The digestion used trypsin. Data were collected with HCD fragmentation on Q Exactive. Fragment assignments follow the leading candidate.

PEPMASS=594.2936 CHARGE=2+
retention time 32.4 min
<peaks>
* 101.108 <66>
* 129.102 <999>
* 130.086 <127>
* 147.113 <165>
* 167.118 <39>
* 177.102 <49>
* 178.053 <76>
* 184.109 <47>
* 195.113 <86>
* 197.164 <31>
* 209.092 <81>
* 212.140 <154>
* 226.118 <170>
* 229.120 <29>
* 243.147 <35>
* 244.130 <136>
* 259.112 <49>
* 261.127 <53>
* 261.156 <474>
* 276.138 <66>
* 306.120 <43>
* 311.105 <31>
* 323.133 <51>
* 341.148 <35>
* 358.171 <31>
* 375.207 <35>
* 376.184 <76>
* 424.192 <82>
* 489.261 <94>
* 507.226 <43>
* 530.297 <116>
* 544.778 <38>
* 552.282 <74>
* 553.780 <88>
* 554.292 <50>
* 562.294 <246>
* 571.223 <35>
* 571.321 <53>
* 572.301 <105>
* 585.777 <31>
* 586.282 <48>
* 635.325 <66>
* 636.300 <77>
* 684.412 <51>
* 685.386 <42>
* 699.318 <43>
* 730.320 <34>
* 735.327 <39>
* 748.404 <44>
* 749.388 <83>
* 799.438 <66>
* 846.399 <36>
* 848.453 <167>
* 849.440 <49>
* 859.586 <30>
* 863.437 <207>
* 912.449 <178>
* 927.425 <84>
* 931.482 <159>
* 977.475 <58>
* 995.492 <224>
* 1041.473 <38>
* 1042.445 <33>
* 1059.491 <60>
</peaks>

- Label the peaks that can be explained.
  y1-H2O at 129.102, y2 at 261.156, parent-CH4SO++ at 562.294, y8-CH4SO at 995.492, b7-CH4SO at 863.437, y7 at 912.449, y7-CH4SO at 848.453, y1 at 147.113, b2-CH4SO at 212.140, y2-NH3 at 244.130, y1-NH3 at 130.086, y5-CH4SO at 572.301, y4 at 489.261, b7 at 927.425, y6 at 749.388, internal-M[+15.9949]YL at 424.192, y5 at 636.300, y3 at 376.184, b4 at 552.282, b2 at 276.138, a1 at 101.108, b5-CH4SO at 635.325, y8 at 1059.491, b8-CH4SO at 977.475, b2-NH3 at 259.112, b6-CH4SO at 748.404, b5 at 699.318, y6-CH4SO at 685.386, b8 at 1041.473, y2-H2O at 243.147, internal-M[+15.9949]YLM[+15.9949] at 571.223, y8-NH3 at 1042.445, parent-NH3++ at 585.777, y3-H2O at 358.171

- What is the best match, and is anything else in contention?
  KM[+15.9949]YLM[+15.9949]LDNK - confident, 99%

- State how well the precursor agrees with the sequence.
  Against the calculated m/z of 594.2936, the error is 0.0 ppm.

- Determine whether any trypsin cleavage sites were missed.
  Yes: after K1 (1 in all).

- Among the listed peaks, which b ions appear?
  b2, b4, b5, b7 and b8.